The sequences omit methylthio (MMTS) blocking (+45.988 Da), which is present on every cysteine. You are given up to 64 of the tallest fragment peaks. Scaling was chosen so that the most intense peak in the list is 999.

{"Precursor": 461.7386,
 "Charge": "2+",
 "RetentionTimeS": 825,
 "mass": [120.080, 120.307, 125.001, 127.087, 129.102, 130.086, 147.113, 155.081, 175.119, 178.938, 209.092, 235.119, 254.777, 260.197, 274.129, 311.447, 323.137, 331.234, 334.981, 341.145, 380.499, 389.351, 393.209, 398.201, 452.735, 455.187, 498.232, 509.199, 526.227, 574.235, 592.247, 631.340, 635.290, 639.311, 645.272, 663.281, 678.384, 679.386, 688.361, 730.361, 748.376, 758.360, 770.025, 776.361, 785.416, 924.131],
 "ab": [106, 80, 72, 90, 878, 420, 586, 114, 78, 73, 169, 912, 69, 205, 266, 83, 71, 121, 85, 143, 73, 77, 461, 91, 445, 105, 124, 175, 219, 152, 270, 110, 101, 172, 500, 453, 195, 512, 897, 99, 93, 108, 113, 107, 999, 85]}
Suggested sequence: HPGGENALK, 0.99
Mods: none
Formula: C39H63N13O13
Calculated mass: 921.4668 Da
Error: -4.5 ppm
Explained intensity: 78%
Bonds covered: 6 of 8
Observed mass: 921.463 Da
Peaks accounted for: 147.113 y1; 260.197 y2; 331.234 y3; 631.340 y6; 688.361 y7; 785.416 y8; 393.209 y8++; 235.119 b2; 592.247 b6; 663.281 b7; 776.361 b8; 129.102 y1-H2O; 130.086 y1-NH3; 274.129 b3-H2O; 574.235 b6-H2O; 645.272 b7-H2O; 323.137 b7-H2O++; 758.360 b8-H2O; 635.290 a7; 748.376 a8; 452.735 precursor-H2O++; 127.087 internal-PG-CO; 155.081 internal-PG; 341.145 internal-PGGE; 455.187 internal-PGGEN; 526.227 internal-PGGENA

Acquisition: Source species: Marchantia polymorpha. Digest: trypsin. The fragmentation method was HCD, and the measurements were made on Orbitrap Exploris 480.